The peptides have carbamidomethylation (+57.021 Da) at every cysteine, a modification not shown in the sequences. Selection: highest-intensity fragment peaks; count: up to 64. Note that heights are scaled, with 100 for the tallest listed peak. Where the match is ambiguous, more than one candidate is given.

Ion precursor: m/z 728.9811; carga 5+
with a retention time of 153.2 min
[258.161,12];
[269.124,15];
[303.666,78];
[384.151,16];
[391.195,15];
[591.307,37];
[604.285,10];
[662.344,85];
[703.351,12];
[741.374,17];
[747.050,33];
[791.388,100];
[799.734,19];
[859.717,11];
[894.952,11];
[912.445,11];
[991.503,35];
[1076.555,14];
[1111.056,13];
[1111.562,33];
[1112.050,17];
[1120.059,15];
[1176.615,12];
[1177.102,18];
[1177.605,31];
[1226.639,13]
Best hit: AVGEAN(deam)GKKEALEFDLVHELSIVAQSIEASLSER (0.45)
Observed mass: 3639.869 Da
Matched peaks: 791.388 is y7; 662.344 is y6; 591.307 is y5; 991.503 is y9; 1111.562 is b21-NH3++; 747.050 is b21+++; 391.195 is y3; 1120.059 is b21++; 1076.555 is b20++; 1111.056 is b21-H2O++; 1176.615 is b22++

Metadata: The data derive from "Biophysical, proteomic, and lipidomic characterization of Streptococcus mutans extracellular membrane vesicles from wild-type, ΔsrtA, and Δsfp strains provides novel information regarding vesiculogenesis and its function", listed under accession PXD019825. Sample origin: Streptococcus mutans serotype C. Recorded for this sample: material: cytoplasmic membrane; medium: Terleckyj defined medium; genotype: wild type. The digestion used trypsin. The data come from Q Exactive HF.